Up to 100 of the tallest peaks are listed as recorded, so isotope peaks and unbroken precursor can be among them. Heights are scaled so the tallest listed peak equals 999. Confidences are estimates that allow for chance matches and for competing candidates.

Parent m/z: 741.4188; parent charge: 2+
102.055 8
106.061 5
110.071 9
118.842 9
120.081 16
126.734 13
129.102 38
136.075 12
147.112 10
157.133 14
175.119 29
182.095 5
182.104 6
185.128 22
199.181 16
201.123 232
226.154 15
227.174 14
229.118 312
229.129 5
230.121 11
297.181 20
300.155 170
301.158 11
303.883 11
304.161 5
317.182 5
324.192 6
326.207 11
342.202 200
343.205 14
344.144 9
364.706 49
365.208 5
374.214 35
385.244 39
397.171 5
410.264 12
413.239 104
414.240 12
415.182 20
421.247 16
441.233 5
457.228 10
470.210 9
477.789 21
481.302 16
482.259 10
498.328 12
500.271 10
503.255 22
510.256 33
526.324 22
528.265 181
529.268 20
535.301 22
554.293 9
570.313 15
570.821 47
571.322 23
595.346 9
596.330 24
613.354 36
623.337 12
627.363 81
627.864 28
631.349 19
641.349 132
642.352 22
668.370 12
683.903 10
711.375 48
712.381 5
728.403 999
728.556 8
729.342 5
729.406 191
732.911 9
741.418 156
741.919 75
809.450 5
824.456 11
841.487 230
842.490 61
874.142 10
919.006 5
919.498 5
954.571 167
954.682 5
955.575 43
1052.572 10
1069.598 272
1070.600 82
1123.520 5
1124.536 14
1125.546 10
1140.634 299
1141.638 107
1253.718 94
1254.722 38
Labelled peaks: y1 +R (175.119); y3 +QA (374.214); y4 +E (503.255); y5 +K (631.349); y6 +P (728.403); y6²⁺ (364.706); y7 +I (841.487); y7²⁺ (421.247); y8 +L (954.571); y8²⁺ (477.789); y9 +D (1069.598); y9²⁺ (535.301); y10 +A (1140.634); y10²⁺ (570.821); y11 +L (1253.718); y11²⁺ (627.363); y12²⁺ +I (683.903); b2 +DI (229.118); b3 +L (342.202); b4 +A (413.239); b5 +D (528.265); b6 +L (641.349); y2-NH3 (229.129); y6-NH3 (711.375); y7-NH3 (824.456); y9-NH3 (1052.572); b3-H2O (324.192); b5-H2O (510.256); b6-H2O (623.337); a2 (201.123); a4 (385.244); a5 (500.271); a6 (613.354); precursor-NH3²⁺ (732.911); precursor²⁺ (741.418); LA-CO internal (157.133); LA internal (185.128); IL-CO internal (199.181); PK internal (226.154); IL internal (227.174); LAD internal (300.155); PKEQA internal (554.293); Imm-E (102.055); b2 M+1 (230.121); LAD internal M+1 (301.158); b3 M+1 (343.205); y6²⁺ M+1 (365.208); b4 M+1 (414.240); b5 M+1 (529.268); y10²⁺ M+1 (571.322); y11²⁺ M+1 (627.864); b6 M+1 (642.352); y6-NH3 M+1 (712.381); y6 M+1 (729.406); precursor²⁺ M+1 (741.919); y7 M+1 (842.490); y8 M+1 (955.575); y9 M+1 (1070.600); y10 M+1 (1141.638); y11 M+1 (1254.722)
Ranking:
* DILADLIPKEQAR, 99%
Modified residues: none
Formula: C65H112N18O21
Intensity explained: 92%
From protein: Citrate synthase, mitochondrial (CS, O75390)
Location: 35-47
Protein's organism: Homo sapiens
Residues the ladder does not order: Q11-A12

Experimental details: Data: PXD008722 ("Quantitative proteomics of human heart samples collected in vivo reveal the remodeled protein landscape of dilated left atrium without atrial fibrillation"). The sample analysed here came from Homo sapiens. Proteins were digested with trypsin. Instrument and fragmentation method: Q Exactive, HCD.